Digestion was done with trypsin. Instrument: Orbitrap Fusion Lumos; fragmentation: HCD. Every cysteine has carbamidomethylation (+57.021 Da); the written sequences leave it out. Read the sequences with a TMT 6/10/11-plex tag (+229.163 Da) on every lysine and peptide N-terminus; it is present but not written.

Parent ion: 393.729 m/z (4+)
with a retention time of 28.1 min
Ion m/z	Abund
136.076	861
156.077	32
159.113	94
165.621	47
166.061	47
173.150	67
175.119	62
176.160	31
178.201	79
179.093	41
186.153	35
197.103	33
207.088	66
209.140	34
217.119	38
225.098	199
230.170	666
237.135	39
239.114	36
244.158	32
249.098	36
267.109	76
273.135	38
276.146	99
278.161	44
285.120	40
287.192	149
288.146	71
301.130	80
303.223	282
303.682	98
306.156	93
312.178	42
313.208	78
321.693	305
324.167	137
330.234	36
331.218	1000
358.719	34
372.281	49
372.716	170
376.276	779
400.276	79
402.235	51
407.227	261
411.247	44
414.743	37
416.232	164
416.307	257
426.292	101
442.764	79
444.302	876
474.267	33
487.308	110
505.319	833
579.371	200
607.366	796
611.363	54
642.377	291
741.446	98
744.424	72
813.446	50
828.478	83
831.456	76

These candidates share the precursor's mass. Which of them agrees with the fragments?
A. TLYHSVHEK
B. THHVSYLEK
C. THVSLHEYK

The answer is A, TLYHSVHEK. The counts of b and y ions that match are 14 for A, 3 for B and 2 for C.

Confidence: secure
Fragment ions: 136.076: immonium Y, 197.103: HS-CO internal, 207.088: HS-H2O internal, 209.140: VH-CO internal, 225.098: HS internal, 230.170: tag ion, 237.135: VH internal, 239.114: HE-CO internal, 244.158: y2-H2O²⁺, 249.098: HE-H2O internal, 267.109: HE internal, 273.135: YH-CO internal, 301.130: YH internal, 303.223: a1, 306.156: HSV-H2O internal, 321.693: y3²⁺, 324.167: HSV internal, 331.218: b1, 372.716: b4²⁺, 376.276: y1, 407.227: b5-H2O²⁺, 414.743: y5²⁺, 416.232: b5²⁺, 416.307: a2, 426.292: b2-H2O, 444.302: b2, 474.267: y6-H2O²⁺, 487.308: y2-H2O, 505.319: y2, 579.371: a3, 607.366: b3, 642.377: y3, 741.446: y4, 744.424: b4, 813.446: b5-H2O, 828.478: y5, 831.456: b5